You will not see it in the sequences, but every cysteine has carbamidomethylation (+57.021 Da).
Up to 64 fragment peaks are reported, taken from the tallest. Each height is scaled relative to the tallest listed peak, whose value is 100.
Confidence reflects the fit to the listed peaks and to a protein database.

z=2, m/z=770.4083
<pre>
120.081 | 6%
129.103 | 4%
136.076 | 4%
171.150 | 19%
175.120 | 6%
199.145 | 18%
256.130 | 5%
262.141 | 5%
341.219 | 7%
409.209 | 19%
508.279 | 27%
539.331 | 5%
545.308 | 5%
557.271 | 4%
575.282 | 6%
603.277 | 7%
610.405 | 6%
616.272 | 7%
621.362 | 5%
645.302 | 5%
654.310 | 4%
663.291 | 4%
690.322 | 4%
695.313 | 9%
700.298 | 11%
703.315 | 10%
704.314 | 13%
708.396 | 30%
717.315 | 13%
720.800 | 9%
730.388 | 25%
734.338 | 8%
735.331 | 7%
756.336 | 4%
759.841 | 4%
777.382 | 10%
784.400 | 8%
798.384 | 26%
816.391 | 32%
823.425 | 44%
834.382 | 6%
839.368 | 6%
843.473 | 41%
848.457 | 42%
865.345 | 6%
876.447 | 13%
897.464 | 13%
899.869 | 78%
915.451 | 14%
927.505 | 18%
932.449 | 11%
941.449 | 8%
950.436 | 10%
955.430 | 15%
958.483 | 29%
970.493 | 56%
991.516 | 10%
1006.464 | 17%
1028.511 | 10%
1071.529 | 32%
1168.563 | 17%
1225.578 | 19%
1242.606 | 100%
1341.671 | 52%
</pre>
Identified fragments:
262.141  y2
409.209  y3
508.279  y4
621.362  y5
708.396  y6
823.425  y7
970.493  y8
1071.529  y9
1242.606  y11
1341.671  y12
199.145  b2
129.103  y1-H2O
1168.563  y10-NH3
1225.578  y11-NH3
171.150  a2
120.081  imm. F
Rank 1: VVVGNTFDSIVFDK
Confidence in the match: secure
PTMs: none; Formula: C71H110N16O22; Monoisotopic mass: 1538.7981 Da; Precursor mass error: +2.6 ppm; Share of listed intensity explained: 42%; Bond coverage: 10 of 13; Measured neutral mass: 1538.802 Da

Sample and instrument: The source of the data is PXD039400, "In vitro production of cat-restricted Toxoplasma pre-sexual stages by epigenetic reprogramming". The study's record names Homo sapiens and Toxoplasma gondii RH. Conditions of this sample: strain: RH AP2XII-1 mAID / AP2XI-2 mAID; material: infected human foreskin fibroblast cells; genotype: AP2XII-1 and AP2XI-2 conditional double knockdown (auxin-inducible degron); treatment: indole-3-acetic acid (AP2 depletion); time: 48 h; medium: DMEM with 10% fetal bovine serum. Enzymatic digestion was performed using trypsin. Spectrometer: Q Exactive HF.